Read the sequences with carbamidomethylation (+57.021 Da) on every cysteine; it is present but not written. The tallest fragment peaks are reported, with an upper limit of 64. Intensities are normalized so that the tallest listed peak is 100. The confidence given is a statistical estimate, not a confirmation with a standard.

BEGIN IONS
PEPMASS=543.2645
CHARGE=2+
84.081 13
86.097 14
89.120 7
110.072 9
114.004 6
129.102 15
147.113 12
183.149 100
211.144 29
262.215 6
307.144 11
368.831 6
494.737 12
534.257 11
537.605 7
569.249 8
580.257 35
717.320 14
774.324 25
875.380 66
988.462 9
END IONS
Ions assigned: 147.113 y1+, 307.144 y2+, 580.257 y4+, 717.320 y5+, 774.324 y6+, 875.380 y7+, 988.462 y8+, 494.737 y8++, 211.144 b2+, 129.102 y1-H2O+, 183.149 a2+, 534.257 parent-H2O++, 84.081 immonium K-NH3, 86.097 immonium L/I, 110.072 immonium H
Proposed peptides:
  PLTGHCLCK 99%
Molecular formula: C45H76N14O13S2 | Monoisotopic mass: 1084.5158 Da | Backbone bonds with an ion: 7 of 8 | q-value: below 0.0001 | Neutral mass: 1084.514 Da | Order taken from the database: C6-L7

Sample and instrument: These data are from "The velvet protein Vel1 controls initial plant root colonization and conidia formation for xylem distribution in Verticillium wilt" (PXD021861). Organism: Verticillium dahliae JR2. Sample conditions: strain: JR2; material: mycelium; medium: potato dextrose medium; time: 72 h growth; extract: GFP-Trap affinity pull-down. Enzyme: trypsin. The spectra were recorded on Q Exactive HF. The peak lists were processed by MaxQuant, which moves fragments of known charge to their 1+ m/z.